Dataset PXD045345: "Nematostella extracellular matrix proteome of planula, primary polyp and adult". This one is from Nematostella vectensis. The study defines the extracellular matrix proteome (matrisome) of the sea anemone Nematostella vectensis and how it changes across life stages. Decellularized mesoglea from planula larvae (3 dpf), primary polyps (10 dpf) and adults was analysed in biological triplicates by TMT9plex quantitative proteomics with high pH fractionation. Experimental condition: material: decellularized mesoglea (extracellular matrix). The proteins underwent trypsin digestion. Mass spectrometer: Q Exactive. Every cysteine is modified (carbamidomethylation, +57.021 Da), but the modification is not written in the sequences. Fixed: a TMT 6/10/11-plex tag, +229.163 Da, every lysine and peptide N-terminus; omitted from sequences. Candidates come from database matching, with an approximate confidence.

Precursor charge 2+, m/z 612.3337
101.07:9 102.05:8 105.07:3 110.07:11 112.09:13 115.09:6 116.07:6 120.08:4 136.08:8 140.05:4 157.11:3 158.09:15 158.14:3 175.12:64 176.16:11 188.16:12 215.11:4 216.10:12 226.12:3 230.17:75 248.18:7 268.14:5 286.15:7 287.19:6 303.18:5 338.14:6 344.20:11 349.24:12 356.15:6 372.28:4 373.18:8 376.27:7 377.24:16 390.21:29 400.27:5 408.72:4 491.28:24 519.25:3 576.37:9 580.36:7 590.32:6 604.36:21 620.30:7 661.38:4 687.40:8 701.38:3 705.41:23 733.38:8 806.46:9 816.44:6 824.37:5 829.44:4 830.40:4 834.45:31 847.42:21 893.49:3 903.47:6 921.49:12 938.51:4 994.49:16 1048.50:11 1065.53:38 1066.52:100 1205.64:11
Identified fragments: 101.07 immonium Q, 102.05 immonium E, 112.09 immonium R-17, 120.08 immonium F, 157.11 y1-18, 158.09 y1-17, 175.12 y1, 216.10 int SQ, 230.17 intact tag, 286.15 y2-17, 303.18 y2, 349.24 a1, 373.18 y3-17, 377.24 b1, 390.21 y3, 491.28 b2, 519.25 y4, 576.37 a3, 604.36 b3, 620.30 y5, 687.40 b4-18, 705.41 b4, 733.38 y6, 806.46 a5, 816.44 b5-18, 830.40 y7-17, 834.45 b5, 847.42 y7, 893.49 a6, 903.47 b6-18, 921.49 b6
Possible sequences:
  FNLTESQR, probability 0.99
PTMs: only the fixed ones
Molecular formula: C50[13C]4H87N14[15N]O17
Theoretical neutral mass: 1222.6509 Da
Precursor mass error: +1.6 ppm
Explained intensity: 58%
Cleavages seen: 7 of 7
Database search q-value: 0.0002
Source protein: CSD domain-containing protein (NEMVEDRAFT_v1g105520, A7S5I4)
Taxon: Nematostella vectensis
Neutral mass: 1222.653 Da
Residues whose order the peaks leave open: none